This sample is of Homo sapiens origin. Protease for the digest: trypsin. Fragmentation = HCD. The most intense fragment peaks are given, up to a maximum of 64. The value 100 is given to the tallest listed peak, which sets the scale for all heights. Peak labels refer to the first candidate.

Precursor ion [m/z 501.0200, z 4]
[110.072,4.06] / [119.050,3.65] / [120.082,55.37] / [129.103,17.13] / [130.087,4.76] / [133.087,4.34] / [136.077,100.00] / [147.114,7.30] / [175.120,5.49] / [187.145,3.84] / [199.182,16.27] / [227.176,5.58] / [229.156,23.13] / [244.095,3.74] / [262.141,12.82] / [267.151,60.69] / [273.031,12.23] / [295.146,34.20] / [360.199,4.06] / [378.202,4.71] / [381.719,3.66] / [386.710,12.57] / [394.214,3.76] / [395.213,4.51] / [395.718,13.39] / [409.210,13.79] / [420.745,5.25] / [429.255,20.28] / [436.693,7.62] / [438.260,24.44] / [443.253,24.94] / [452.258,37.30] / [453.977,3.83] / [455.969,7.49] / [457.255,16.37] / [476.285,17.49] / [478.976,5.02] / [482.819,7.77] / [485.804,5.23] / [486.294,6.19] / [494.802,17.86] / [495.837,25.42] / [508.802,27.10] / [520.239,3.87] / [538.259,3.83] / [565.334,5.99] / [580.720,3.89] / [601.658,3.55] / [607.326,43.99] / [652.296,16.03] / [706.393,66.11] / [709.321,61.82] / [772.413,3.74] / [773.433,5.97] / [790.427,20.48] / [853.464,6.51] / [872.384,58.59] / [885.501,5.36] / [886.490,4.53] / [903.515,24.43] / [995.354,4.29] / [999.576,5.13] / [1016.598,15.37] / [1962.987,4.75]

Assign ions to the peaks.
147.114 y1 +K | 262.141 y2 +D | 409.210 y3 +F | 538.259 y4 +E | 652.296 y5 +N | 709.321 y6 +G | 872.384 y7 +Y | 436.693 y7²⁺ | 790.427 b7 | 395.718 b7²⁺ | 903.515 b8 +I | 452.258 b8²⁺ | 1016.598 b9 +L | 508.802 b9²⁺ | 565.334 b10²⁺ +I | 129.103 y1-H2O | 130.087 y1-NH3 | 520.239 y4-H2O | 772.413 b7-H2O | 386.710 b7-H2O²⁺ | 885.501 b8-H2O | 886.490 b8-NH3 | 443.253 b8-H2O²⁺ | 999.576 b9-NH3 | 199.182 int(LI-CO) | 227.176 int(LI) | 244.095 int(NE) | 110.072 immonium H | 120.082 immonium F | 136.077 immonium Y

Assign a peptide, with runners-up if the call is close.
EKHPANLILIYGNEFDK, probability 0.99

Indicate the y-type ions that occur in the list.
y1, y2, y3, y4, y5, y6 and y7.

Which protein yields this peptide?
Interleukin-20 receptor subunit alpha (IL20RA, Q9UHF4), residues 282 to 298.